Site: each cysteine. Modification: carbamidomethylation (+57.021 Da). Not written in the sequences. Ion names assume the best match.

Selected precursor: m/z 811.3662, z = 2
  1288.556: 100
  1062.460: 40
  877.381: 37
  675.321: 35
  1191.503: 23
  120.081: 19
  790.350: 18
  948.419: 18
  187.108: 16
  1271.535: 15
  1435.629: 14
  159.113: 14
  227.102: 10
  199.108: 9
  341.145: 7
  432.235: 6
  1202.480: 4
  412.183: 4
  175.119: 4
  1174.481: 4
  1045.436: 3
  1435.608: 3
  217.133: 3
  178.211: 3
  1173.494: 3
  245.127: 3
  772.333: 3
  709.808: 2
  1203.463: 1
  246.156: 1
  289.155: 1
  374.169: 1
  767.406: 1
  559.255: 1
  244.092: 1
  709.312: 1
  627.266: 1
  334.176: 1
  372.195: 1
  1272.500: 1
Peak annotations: 120.081: imm. F, 159.113: a2, 175.119: y1, 187.108: b2, 199.108: int. PE-CO, 217.133: int. FP-CO, 227.102: int. PE, 244.092: int. EN, 245.127: int. FP, 246.156: y2, 334.176: b3, 341.145: int. PEN, 374.169: int. FPE, 412.183: int. PENA, 432.235: y3, 675.321: y5, 709.312: y12-H2O++, 709.808: y12-NH3++, 772.333: y6-H2O, 790.350: y6, 877.381: y7, 948.419: y8, 1045.436: y9-NH3, 1062.460: y9, 1173.494: y10-H2O, 1174.481: y10-NH3, 1191.503: y10, 1271.535: y11-NH3, 1288.556: y11, 1435.629: y12
Possible identities:
#1 SVFPENASN(deam)NEWAR (0.98)
Mass error: +0.6 ppm
Explained intensity: 96%
Cleavages seen: 11 of 13
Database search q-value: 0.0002
Measured neutral mass: 1620.718 Da
Stretches of unproven order: S1-V2, N10-E11

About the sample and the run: Species in the dataset: Spodoptera frugiperda and Trichoplusia ni. The proteins underwent trypsin digestion. Processing: isotope clusters collapsed and converted to charge 1; other peaks left as measured.